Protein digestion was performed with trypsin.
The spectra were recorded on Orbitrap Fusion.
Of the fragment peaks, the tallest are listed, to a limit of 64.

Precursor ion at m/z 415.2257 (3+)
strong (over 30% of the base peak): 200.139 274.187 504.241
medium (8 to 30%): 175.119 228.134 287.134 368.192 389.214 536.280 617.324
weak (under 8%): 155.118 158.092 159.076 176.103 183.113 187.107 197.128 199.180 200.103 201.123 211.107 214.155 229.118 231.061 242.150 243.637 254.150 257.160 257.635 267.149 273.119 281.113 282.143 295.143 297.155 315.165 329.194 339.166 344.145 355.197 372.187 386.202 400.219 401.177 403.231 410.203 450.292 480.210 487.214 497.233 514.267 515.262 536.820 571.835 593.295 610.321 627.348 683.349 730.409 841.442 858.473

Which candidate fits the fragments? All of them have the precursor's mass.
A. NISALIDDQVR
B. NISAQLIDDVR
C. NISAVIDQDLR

It's B: NISAQLIDDVR. How many b and y ions does each candidate match? 6 for A, 12 for B and 7 for C.

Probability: 99%
Assignments: {"158.09": "y1-NH3", "159.08": "int SA", "175.12": "y1", "183.11": "int IS-H2O", "200.10": "int AQ", "200.14": "a2", "201.12": "int IS", "211.11": "b2-NH3", "214.16": "int QL-CO", "228.13": "b2", "229.12": "int ID", "231.06": "int DD", "242.15": "int QL", "257.16": "y2-NH3", "274.19": "y2", "287.13": "int SAQ", "297.16": "b3-H2O", "315.17": "b3", "344.15": "int IDD", "368.19": "b4-H2O", "372.19": "y3-NH3", "386.20": "b4", "389.21": "y3", "400.22": "int ISAQ", "487.21": "y4-NH3", "497.23": "b5-NH3", "504.24": "y4", "514.27": "b5", "610.32": "b6-NH3", "617.32": "y5", "627.35": "b6", "730.41": "y6", "841.44": "y7-NH3", "858.47": "y7"}